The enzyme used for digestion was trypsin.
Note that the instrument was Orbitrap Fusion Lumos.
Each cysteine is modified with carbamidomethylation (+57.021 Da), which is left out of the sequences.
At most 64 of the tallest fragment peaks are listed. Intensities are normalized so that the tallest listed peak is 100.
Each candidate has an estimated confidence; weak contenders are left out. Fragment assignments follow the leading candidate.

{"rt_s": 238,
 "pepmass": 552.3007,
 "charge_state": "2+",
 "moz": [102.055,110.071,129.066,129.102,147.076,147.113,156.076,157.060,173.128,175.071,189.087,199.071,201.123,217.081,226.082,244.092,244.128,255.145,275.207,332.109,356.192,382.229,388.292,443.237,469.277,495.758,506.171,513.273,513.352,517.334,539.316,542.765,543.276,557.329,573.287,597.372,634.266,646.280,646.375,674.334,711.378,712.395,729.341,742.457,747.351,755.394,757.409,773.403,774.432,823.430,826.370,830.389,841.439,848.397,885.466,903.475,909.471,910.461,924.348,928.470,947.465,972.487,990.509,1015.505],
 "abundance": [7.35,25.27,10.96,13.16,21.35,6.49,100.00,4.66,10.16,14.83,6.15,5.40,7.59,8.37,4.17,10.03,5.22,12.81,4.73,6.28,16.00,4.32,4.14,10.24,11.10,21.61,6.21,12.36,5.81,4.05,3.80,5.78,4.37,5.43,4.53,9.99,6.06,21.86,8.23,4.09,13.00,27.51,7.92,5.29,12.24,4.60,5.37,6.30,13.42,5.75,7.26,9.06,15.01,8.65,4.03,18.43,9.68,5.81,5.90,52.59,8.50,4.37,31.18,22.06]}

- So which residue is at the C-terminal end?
  K = lysine.

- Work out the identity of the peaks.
  147.113 [y1] | 275.207 [y2] | 388.292 [y3] | 517.334 [y4] | 646.375 [y5] | 774.432 [y6] | 903.475 [y7] | 990.509 [y8] | 495.758 [y8 2+] | 201.123 [b2] | 129.102 [y1-H2O] | 757.409 [y6-NH3] | 885.466 [y7-H2O] | 443.237 [y7-H2O 2+] | 173.128 [a2] | 102.055 [immonium E]

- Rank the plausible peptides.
  LSEQEELKK
Confidence in the match: 0.99

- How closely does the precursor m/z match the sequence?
  Calculation gives m/z 552.3008, hence an error of -0.1 ppm.

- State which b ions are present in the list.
  b2.

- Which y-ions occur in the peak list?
  y1, y2, y3, y4, y5, y6, y7 and y8.